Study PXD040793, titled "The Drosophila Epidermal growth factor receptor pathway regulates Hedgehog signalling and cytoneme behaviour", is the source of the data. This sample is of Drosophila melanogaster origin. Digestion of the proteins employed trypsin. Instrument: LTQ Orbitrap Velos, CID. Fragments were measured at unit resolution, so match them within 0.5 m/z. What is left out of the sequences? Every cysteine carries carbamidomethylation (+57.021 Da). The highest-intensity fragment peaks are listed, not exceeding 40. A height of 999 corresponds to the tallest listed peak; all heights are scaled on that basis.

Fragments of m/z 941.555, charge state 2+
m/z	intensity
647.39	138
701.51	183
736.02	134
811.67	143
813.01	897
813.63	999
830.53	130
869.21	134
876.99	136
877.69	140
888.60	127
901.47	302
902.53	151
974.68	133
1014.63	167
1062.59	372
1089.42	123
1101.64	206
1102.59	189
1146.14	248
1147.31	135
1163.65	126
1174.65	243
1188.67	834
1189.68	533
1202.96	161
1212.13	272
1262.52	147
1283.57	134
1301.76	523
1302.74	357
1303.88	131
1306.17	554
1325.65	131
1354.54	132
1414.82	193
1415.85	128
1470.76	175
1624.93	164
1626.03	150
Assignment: EKPIIISSIAELLGDRK (0.99)
PTMs: none
Intensity explained: 50%
Bond coverage: 10 of 16
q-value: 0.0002
Source protein: Apolipophorins (apolpp, Q9V496)
Labelled peaks: 701.51 -> y6; 830.53 -> y7; 901.47 -> y8; 1014.63 -> y9; 1101.64 -> y10; 1188.67 -> y11; 1301.76 -> y12; 1414.82 -> y13; 1624.93 -> y15; 813.01 -> y15²⁺; 876.99 -> y16²⁺; 1163.65 -> b11-H2O; 902.53 -> y8+i; 1189.68 -> y11+i; 1302.74 -> y12+i; 1415.85 -> y13+i; 1626.03 -> y15+i